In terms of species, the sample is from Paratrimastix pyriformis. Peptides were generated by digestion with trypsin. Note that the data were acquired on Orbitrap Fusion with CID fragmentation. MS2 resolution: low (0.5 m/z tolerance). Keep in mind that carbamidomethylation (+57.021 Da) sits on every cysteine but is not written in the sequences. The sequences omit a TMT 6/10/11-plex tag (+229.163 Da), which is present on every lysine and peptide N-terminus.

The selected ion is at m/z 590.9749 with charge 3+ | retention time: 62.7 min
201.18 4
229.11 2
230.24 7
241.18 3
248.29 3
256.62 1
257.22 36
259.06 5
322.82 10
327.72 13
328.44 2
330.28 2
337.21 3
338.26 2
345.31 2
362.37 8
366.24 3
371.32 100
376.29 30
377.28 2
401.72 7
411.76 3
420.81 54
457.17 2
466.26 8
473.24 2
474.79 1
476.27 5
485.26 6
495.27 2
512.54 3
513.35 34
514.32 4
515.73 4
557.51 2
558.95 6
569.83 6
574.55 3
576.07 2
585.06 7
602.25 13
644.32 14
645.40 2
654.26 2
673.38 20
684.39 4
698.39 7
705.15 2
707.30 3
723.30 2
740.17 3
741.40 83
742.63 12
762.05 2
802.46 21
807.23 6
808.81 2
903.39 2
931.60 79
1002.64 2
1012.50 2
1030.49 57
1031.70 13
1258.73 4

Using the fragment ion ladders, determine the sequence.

For precursor m/z 590.9749 and charge 3+: neutral mass 1769.903 Da.

y ladder (C-terminus first), start = water + proton (19.018):
y1 376.29: +357.27 = K(+229.16)
y2 513.35: +137.06 = H
y3 644.32: +130.97 = M
y4 741.40: +97.08 = P
From: last y ion; to: whole peptide (MH+); difference: 1029.51 = a stretch that the mass alone does not identify

b series (read from the N-terminus; start 1.007, a proton):
b1 345.31: +344.30 = D with the terminal +229.16
b2 473.24: +127.93 = Q
b3 602.25: +129.01 = E
b4 673.38: +71.13 = A
b5 802.46: +129.08 = E
b6 931.60: +129.14 = E
b7 1030.49: +98.89 = V
b9 1258.73: +228.24 = a gap that may be D + L/I, or E + V, or M + P, or N + N (this step gives no order)
MH+ minus water minus the last b ion: 494.17 = a gap that may be H + K(+229.16) (this step gives no order)

So the match is DQEAEEVPMHK, and its mass works out to 1769.902 Da.

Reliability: 0.99
Annotation:
ion	m/z
y1	376.29
y2	513.35
y2(2+)	257.22
y3	644.32
y3(2+)	322.82
y4	741.40
y4(2+)	371.32
y5(2+)	420.81
y6(2+)	485.26
b1	345.31
b2	473.24
b3	602.25
b4	673.38
b5	802.46
b5(2+)	401.72
b6	931.60
b6(2+)	466.26
b7	1030.49
b7(2+)	515.73
b9	1258.73
b10(2+)	698.39
y1+i	377.28
y2+i	514.32
y3+i	645.40